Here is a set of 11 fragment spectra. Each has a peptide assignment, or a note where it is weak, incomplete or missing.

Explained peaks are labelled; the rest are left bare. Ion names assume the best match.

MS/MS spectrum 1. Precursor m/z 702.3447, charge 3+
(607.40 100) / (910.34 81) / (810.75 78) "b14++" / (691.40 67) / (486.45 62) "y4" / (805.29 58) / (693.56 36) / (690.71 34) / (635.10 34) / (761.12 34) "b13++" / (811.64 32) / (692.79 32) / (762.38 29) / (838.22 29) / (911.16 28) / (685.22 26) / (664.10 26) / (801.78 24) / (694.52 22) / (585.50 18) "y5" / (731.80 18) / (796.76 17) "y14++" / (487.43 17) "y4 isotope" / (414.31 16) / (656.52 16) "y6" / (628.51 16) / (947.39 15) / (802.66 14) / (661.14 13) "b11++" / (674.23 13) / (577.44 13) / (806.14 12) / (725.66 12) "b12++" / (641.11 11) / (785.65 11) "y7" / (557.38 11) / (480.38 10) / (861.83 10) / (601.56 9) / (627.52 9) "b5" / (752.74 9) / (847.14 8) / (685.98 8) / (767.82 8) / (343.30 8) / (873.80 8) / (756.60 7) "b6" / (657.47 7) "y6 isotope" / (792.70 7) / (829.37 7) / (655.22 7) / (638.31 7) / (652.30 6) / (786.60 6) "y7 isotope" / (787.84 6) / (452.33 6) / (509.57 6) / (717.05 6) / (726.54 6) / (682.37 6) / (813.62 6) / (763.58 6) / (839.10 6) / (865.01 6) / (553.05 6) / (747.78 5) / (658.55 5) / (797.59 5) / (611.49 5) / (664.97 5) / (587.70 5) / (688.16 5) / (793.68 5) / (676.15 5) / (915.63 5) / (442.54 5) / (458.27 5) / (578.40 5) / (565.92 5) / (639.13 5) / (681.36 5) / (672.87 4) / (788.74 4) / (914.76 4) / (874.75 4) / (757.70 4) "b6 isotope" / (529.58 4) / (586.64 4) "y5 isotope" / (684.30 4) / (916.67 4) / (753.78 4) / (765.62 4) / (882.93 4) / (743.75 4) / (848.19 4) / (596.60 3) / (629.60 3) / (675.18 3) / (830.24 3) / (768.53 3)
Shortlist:
#1 LRDELENM(+15.99)SSEEAVPLTR, almost certain
Mods: oxidation on M8 | Error: +0.8 ppm | Bonds covered: 7 of 17 | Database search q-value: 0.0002 | Neutral mass: 2104.012 Da | Residues whose order the peaks leave open: L1-E4, N7-E11, P15-R18

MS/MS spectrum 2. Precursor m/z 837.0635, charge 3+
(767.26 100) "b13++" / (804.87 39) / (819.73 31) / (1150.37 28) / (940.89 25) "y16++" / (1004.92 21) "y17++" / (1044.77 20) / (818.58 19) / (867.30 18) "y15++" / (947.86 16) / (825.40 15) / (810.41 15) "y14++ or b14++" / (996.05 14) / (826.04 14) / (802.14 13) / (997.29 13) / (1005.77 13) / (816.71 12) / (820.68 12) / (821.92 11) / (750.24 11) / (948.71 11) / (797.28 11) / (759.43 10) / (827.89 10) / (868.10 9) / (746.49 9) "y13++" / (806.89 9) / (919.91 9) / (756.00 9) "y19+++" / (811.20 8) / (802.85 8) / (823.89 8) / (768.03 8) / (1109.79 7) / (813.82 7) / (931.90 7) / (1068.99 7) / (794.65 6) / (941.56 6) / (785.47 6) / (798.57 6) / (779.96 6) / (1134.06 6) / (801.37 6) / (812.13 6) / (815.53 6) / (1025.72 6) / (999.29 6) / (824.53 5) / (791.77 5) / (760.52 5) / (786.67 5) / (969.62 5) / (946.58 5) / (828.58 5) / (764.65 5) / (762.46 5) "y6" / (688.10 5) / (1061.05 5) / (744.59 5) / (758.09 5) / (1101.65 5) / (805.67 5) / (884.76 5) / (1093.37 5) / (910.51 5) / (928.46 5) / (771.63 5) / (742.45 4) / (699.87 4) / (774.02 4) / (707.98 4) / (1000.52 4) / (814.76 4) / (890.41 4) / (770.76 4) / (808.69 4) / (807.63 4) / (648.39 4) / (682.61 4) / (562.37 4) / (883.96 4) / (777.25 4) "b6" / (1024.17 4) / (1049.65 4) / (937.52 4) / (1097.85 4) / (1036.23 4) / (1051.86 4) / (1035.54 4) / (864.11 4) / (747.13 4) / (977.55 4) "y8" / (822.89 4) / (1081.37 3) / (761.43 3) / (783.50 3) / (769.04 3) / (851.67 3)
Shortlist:
#1 EDEQQFLQQSLGESQDKEDKK, almost certain
Mods: none | Error: +2.8 ppm | Bonds covered: 7 of 20 | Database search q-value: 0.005 | Neutral mass: 2508.169 Da | Residues whose order the peaks leave open: E1-D2, E3-Q4, L7-Q8, Q9-E13, S14-Q15, D16-K21

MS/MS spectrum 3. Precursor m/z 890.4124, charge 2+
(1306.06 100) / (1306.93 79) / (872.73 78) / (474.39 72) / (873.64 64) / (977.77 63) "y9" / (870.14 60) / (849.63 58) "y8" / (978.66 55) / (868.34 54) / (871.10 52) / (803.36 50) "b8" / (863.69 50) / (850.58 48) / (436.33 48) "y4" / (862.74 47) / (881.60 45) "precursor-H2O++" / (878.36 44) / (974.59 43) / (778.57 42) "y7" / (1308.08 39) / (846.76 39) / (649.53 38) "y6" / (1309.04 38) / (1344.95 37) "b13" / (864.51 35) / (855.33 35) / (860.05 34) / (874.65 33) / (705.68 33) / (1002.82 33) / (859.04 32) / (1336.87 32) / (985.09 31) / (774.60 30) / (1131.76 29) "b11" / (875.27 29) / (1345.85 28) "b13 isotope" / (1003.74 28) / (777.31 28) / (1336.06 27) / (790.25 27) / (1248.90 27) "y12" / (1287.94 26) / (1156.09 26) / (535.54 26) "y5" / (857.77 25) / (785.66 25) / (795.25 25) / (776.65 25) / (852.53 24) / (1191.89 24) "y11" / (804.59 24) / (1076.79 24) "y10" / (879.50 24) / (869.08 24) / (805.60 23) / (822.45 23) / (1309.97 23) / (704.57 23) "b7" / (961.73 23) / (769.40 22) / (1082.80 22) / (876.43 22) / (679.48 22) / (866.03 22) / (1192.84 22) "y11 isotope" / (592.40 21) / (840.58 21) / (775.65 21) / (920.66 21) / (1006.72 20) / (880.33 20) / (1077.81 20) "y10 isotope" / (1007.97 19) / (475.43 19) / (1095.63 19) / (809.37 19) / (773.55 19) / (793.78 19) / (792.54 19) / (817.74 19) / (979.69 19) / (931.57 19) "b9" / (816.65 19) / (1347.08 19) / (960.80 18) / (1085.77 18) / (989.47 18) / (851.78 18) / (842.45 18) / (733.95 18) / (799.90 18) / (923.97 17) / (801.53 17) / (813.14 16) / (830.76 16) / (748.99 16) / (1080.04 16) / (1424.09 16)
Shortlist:
#1 SDLESGDVQAENVGFGR, almost certain
Mods: none | Error: +1.8 ppm | Bonds covered: 9 of 16 | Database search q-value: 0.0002 | Neutral mass: 1778.810 Da | Residues whose order the peaks leave open: S1-S5, G14-R17

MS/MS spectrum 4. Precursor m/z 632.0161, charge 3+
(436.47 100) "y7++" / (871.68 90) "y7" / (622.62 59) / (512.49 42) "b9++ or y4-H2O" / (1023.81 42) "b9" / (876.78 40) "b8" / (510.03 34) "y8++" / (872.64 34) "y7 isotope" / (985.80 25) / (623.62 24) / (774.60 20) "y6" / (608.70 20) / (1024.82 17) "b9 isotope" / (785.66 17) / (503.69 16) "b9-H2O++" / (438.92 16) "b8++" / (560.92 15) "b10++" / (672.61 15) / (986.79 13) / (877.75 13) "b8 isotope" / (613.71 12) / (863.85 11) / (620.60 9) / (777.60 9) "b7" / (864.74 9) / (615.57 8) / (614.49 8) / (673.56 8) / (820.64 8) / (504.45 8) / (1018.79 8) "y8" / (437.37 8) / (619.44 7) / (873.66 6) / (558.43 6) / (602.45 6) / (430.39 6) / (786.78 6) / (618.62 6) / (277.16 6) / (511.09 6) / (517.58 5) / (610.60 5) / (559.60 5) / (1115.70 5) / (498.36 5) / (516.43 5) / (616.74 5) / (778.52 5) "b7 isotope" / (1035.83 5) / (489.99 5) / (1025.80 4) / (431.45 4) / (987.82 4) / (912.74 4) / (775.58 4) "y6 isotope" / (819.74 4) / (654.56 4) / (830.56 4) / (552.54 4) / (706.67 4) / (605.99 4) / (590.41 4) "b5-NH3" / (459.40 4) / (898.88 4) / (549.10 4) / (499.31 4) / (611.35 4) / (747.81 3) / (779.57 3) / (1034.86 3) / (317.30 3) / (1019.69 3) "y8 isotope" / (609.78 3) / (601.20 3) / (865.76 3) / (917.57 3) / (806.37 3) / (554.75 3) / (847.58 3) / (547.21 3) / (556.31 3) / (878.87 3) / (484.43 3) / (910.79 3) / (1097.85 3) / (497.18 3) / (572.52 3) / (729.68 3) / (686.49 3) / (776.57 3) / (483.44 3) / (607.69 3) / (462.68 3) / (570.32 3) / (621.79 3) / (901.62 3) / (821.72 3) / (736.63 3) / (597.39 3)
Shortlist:
#1 EHLNLGLVFPPFQNIR, highly likely
Mods: none | Error: +0.2 ppm | Bonds covered: 4 of 15 | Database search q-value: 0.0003 | Neutral mass: 1893.026 Da | Residues whose order the peaks leave open: E1-L7, P11-R16

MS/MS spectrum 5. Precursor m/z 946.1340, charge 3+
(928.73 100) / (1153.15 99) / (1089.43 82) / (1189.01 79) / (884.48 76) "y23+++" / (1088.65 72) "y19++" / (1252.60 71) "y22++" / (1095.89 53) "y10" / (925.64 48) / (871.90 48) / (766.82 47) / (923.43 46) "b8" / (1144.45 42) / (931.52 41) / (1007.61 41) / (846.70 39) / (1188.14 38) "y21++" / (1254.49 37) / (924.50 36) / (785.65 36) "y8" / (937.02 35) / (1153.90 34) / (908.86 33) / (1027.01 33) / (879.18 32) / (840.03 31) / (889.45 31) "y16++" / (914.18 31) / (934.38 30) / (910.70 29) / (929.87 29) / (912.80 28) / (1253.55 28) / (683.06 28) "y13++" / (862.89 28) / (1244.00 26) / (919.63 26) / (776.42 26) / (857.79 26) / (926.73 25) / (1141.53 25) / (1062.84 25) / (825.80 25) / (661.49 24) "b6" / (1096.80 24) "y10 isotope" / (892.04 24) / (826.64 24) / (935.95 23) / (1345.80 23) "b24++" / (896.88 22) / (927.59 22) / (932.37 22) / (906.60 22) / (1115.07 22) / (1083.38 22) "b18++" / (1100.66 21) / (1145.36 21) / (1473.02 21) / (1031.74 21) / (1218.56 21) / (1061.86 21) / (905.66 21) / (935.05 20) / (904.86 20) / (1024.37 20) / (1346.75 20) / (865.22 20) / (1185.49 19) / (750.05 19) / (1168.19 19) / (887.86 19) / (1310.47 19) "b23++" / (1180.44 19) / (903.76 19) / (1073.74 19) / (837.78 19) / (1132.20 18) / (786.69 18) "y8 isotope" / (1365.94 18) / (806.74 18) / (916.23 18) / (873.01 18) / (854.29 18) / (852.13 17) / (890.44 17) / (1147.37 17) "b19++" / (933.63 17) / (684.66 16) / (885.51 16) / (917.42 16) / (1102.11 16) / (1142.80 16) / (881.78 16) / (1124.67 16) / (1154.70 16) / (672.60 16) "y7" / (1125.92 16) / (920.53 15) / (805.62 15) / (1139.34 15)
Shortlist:
#1 DAM(+15.99)QAQYVHPEWPTAFYLQAAALAK, almost certain
Mods: oxidation on M3 | Error: +3.9 ppm | Bonds covered: 13 of 24 | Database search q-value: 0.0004 | Protein match: non-specific serine/threonine protein kinase (SELMODRAFT_103506, D8RWQ7) | Taxon: Selaginella moellendorffii | Neutral mass: 2835.380 Da | Residues whose order the peaks leave open: D1-A2, A5-Q6, Y7-V8, P10-W12, P13-A15, F16-Y17, A20-L23

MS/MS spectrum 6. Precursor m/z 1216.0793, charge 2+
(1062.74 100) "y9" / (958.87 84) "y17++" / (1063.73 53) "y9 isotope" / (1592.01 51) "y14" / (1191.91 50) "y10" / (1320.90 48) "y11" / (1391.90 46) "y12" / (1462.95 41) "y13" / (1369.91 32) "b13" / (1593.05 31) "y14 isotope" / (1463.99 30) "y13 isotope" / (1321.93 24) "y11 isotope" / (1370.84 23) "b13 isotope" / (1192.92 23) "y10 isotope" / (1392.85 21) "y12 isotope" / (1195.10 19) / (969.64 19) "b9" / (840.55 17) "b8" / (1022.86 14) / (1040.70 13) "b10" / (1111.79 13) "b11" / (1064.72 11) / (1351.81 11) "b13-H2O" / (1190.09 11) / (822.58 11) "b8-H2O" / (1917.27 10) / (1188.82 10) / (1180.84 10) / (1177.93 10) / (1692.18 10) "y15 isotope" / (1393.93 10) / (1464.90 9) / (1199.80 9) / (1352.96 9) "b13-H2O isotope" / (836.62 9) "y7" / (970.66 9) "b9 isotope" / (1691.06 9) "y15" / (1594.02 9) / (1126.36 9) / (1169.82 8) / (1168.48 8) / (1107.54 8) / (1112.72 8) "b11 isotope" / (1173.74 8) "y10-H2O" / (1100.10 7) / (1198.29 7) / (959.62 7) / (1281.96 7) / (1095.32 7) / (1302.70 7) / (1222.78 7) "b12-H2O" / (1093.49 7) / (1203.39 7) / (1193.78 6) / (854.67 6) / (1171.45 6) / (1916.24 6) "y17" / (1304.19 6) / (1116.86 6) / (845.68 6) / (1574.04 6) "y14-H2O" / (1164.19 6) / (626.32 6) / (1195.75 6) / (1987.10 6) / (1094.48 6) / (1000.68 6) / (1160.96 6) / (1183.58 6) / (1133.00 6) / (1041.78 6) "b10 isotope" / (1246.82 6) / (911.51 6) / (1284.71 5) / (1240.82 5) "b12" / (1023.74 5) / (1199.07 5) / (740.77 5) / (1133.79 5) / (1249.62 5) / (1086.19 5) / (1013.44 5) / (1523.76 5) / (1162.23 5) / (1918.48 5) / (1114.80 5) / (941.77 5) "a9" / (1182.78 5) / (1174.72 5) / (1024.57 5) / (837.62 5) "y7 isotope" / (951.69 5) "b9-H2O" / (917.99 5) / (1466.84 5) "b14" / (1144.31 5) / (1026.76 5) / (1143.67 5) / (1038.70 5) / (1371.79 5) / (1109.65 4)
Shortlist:
#1 SLADEPQVEAAEEPEYQVLDAK, almost certain
Mods: none | Error: +0.1 ppm | Bonds covered: 10 of 21 | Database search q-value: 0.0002 | Protein match: Uncharacterized protein (SELMODRAFT_443333, D8S0I6) | Taxon: Selaginella moellendorffii | Neutral mass: 2430.144 Da | Residues whose order the peaks leave open: S1-E5, P6-Q7, Y16-K22

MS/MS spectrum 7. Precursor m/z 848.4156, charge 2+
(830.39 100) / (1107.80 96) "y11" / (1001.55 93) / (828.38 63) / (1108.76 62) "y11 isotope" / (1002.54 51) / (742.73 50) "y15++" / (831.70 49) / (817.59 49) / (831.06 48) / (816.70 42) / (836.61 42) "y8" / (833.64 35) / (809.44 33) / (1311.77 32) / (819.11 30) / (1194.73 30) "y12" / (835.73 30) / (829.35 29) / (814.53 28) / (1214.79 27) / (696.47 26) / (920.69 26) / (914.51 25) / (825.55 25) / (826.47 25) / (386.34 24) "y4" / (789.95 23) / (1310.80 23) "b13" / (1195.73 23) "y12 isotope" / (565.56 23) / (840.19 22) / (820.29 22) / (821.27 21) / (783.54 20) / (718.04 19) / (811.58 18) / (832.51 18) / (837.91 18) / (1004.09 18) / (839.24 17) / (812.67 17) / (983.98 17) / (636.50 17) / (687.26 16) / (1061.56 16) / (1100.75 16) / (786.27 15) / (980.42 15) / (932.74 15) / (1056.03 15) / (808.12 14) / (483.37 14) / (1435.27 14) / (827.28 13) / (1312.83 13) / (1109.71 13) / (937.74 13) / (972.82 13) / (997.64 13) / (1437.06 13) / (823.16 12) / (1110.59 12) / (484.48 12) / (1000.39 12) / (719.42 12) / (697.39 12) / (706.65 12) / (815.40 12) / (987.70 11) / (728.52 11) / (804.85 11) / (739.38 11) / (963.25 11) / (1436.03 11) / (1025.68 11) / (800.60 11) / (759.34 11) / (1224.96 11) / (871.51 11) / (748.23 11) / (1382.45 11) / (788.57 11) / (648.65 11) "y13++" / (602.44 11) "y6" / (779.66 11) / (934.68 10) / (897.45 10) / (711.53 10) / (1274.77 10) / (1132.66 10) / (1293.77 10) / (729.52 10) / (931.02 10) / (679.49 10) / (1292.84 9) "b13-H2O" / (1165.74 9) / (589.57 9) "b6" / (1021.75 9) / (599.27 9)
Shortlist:
#1 LVTSTSPSSSFSEPGGR, highly likely
Mods: none | Error: +3.2 ppm | Bonds covered: 7 of 16 | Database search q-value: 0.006 | Neutral mass: 1694.817 Da | Residues whose order the peaks leave open: L1-V2, T3-S4, P7-S9, S10-F11, S12-E13, P14-R17

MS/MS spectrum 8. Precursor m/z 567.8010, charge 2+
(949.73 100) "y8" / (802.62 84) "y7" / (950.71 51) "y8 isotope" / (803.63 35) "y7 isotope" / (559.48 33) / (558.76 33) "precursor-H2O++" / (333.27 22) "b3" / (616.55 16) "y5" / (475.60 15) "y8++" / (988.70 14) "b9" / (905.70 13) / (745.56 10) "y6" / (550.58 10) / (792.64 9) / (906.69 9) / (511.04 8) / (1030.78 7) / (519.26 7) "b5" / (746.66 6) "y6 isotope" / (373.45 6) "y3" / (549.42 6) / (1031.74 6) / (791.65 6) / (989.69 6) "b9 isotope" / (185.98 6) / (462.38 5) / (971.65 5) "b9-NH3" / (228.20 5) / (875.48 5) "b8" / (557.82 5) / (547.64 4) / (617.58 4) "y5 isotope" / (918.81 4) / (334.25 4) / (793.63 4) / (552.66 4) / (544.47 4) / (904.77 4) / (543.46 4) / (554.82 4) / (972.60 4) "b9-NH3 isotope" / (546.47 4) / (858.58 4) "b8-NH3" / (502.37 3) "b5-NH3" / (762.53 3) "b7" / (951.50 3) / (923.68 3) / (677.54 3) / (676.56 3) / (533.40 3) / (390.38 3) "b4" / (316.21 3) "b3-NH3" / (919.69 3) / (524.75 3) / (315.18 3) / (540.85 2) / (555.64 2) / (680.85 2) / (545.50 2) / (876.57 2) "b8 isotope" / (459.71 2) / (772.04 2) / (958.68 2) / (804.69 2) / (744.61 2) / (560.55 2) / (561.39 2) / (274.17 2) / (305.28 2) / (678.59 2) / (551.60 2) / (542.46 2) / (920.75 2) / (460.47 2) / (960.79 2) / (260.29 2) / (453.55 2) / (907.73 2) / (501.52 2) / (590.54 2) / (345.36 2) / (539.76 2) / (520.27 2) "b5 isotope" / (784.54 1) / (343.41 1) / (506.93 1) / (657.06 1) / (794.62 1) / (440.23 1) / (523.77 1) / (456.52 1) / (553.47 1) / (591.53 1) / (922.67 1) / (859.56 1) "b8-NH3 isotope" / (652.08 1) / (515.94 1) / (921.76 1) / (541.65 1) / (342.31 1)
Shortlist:
#1 NAFGEGWLIK, almost certain
Mods: none | Error: +0.4 ppm | Bonds covered: 7 of 9 | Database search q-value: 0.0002 | Neutral mass: 1133.587 Da | Residues whose order the peaks leave open: N1-A2, G6-W7

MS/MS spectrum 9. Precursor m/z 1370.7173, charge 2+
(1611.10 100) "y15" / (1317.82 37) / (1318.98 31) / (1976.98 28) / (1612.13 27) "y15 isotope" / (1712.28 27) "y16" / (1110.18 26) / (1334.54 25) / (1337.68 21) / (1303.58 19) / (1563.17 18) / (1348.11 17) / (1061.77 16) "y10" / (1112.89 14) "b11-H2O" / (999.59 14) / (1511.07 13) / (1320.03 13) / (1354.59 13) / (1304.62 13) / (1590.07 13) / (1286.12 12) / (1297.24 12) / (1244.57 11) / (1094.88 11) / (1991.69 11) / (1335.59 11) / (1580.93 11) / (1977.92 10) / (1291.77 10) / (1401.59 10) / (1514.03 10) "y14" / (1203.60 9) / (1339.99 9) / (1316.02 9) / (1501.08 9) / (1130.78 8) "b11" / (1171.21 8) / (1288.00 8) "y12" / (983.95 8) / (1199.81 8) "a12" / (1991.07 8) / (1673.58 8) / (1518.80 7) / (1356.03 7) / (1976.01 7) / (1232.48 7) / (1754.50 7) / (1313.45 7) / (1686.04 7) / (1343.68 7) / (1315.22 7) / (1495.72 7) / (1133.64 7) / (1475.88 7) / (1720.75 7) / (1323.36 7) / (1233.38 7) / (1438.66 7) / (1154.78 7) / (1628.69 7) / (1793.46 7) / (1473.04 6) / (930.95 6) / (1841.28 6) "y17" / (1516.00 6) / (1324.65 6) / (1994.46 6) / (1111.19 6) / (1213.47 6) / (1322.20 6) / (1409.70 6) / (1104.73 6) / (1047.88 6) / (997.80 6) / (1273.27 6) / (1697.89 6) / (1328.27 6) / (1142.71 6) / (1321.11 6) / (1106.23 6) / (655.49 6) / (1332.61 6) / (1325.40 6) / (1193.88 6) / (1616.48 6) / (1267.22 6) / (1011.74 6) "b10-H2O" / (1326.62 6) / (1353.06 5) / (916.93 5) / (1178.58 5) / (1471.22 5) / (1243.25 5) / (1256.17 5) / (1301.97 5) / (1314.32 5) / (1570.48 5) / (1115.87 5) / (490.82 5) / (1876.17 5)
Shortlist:
#1 ITAATLSELETPPELLENAGSIVDTR, highly likely
Mods: none | Error: +0.8 ppm | Bonds covered: 6 of 25 | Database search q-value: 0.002 | Protein match: Nicalin (SELMODRAFT_106865, D8S2C0) | Taxon: Selaginella moellendorffii | Neutral mass: 2739.420 Da | Residues whose order the peaks leave open: I1-L9, P13-E14, E17-R26

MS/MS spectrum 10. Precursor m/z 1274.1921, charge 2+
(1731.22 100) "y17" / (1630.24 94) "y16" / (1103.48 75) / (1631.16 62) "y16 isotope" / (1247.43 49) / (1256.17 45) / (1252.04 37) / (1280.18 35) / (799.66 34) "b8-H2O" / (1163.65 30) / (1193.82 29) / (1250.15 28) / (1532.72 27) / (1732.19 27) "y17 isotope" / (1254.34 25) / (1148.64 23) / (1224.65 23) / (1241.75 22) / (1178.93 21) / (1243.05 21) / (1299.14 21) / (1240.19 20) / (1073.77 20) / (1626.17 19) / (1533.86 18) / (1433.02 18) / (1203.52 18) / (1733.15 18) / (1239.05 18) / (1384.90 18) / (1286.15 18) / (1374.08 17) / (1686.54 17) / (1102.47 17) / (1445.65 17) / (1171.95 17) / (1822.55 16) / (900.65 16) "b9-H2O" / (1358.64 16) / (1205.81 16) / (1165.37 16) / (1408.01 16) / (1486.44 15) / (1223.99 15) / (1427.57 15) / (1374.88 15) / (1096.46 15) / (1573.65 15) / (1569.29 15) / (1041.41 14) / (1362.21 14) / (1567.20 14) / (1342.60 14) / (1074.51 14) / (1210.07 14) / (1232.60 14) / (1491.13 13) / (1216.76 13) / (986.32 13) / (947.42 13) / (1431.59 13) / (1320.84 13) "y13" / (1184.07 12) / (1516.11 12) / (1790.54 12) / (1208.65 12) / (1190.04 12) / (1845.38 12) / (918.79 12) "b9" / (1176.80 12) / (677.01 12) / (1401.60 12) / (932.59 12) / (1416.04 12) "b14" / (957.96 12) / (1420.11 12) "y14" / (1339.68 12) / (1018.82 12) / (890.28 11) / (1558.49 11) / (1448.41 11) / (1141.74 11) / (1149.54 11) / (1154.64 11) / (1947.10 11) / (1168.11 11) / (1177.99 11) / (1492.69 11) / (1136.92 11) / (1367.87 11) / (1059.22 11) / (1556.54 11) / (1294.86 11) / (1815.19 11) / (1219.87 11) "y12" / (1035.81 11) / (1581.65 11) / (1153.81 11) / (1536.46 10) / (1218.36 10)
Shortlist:
#1 GTVM(+15.99)ELGITPIVTSGLVM(+15.99)QLLAGSK, about even
Neutral mass: 2546.370 Da

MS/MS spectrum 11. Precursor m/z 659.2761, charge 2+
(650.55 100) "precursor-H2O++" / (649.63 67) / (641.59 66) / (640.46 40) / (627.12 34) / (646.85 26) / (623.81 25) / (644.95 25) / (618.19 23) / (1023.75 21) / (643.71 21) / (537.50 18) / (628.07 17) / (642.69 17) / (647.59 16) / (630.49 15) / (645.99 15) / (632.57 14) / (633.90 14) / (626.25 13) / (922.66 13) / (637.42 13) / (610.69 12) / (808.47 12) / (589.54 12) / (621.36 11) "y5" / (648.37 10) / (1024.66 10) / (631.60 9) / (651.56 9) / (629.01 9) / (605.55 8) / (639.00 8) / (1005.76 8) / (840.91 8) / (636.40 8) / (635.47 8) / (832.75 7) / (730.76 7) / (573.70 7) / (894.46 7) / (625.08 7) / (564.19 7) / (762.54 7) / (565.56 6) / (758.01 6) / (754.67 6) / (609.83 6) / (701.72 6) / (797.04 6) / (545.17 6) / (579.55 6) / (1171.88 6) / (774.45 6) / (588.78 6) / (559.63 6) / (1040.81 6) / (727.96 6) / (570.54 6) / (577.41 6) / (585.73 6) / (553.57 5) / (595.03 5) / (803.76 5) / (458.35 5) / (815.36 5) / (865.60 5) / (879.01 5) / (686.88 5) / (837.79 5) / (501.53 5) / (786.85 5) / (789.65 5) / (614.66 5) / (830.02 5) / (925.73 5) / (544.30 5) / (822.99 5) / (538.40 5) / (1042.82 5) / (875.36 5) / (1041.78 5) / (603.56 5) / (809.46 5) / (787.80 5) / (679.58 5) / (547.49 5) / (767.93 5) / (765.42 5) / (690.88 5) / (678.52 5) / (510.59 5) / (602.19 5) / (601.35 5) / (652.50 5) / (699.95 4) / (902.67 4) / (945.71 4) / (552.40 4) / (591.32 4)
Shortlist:
#1 FM(+15.99)TGEDGM(+15.99)ELR, highly likely
Mods: oxidation on M2 and oxidation on M8 | Error: -0.0 ppm | Bonds covered: 1 of 10 | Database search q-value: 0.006 | Neutral mass: 1316.538 Da | Residues whose order the peaks leave open: F1-D6, G7-R11

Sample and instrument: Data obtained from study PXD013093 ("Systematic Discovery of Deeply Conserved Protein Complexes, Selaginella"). Material from Selaginella moellendorffii was analysed. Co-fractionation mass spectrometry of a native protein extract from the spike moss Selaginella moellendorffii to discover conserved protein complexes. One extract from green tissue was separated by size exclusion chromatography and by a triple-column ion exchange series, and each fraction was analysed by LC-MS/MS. Enzyme used for proteolysis: trypsin. Instrument of acquisition: Orbitrap Fusion Lumos. Fragments were measured at unit resolution, so match them within 0.5 m/z.